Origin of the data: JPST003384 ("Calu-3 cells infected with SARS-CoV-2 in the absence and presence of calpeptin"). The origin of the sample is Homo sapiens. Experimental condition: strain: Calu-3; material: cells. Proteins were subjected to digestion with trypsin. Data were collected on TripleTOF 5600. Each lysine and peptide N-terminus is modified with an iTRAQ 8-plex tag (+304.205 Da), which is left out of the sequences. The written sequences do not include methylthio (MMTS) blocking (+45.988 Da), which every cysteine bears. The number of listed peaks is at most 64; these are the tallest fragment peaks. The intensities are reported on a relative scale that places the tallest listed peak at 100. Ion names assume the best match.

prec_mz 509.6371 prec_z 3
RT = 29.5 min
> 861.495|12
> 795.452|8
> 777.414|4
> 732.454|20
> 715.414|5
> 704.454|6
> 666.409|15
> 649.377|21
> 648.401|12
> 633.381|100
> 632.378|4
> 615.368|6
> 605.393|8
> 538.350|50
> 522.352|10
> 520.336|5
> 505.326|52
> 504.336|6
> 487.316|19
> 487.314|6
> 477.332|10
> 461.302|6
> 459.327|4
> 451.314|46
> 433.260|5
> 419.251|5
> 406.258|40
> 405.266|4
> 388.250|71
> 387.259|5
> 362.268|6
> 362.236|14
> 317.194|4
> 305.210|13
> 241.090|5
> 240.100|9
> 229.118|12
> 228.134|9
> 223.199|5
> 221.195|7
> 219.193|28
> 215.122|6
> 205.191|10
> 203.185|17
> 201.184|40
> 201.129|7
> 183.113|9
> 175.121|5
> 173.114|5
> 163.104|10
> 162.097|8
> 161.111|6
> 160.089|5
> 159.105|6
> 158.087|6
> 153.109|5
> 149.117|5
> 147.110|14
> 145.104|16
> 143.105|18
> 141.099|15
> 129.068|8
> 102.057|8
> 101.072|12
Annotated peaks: {"451.314": "y1", "538.350": "y2", "666.409": "y3", "795.452": "y4", "406.258": "b1", "505.326": "b2", "633.381": "b3", "732.454": "b4", "861.495": "b5", "520.336": "y2-H2O", "648.401": "y3-H2O", "649.377": "y3-NH3", "487.316": "b2-H2O", "615.368": "b3-H2O", "477.332": "a2", "605.393": "a3", "704.454": "a4", "228.134": "int. VQ", "229.118": "int. VE", "305.210": "cleaved tag"}
Peptide call: TVQVEQSK
Assignment confidence: 0.99
Theoretical neutral mass: 1525.8925 Da
Error: -2.0 ppm
Matched intensity: 51%
Bond coverage: 7 of 7
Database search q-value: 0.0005